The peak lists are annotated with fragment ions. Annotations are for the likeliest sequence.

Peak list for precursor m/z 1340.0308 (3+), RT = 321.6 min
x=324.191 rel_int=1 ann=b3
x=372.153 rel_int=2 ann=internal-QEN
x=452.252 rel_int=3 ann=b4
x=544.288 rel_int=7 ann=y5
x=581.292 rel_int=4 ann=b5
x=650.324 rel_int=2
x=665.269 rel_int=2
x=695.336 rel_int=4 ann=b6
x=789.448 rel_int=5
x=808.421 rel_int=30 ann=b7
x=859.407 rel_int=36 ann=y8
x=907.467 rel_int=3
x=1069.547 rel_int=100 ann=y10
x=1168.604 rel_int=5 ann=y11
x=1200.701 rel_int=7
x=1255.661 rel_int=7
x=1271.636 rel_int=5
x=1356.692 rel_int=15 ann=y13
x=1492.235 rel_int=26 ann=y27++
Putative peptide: [Gln->pyro-Glu]-QLVQENLVKPSSLIYPLFVHDEETSVPIPSMPGQSR, fairly confident, 90%
PTMs: cyclisation to pyroglutamate on the N-terminus; Molecular formula: C181H285N45O56S; Share of listed intensity explained: 89%; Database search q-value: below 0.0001; Protein: Delta-aminolevulinic acid dehydratase (BN1205_057160, B9QJ12); Location: 340-375

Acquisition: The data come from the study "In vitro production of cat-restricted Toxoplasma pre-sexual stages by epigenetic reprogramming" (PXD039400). Species listed for the study: Homo sapiens and Toxoplasma gondii RH. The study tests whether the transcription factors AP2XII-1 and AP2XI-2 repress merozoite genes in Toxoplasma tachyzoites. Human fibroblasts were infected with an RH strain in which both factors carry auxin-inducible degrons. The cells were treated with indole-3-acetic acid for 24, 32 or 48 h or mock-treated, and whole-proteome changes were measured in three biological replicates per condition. The sample: strain: RH AP2XII-1 mAID / AP2XI-2 mAID; material: infected human foreskin fibroblast cells; genotype: AP2XII-1 and AP2XI-2 conditional double knockdown (auxin-inducible degron); treatment: indole-3-acetic acid (AP2 depletion); time: 48 h; medium: DMEM with 10% fetal bovine serum. Protease: trypsin. Analysis was carried out on Q Exactive HF.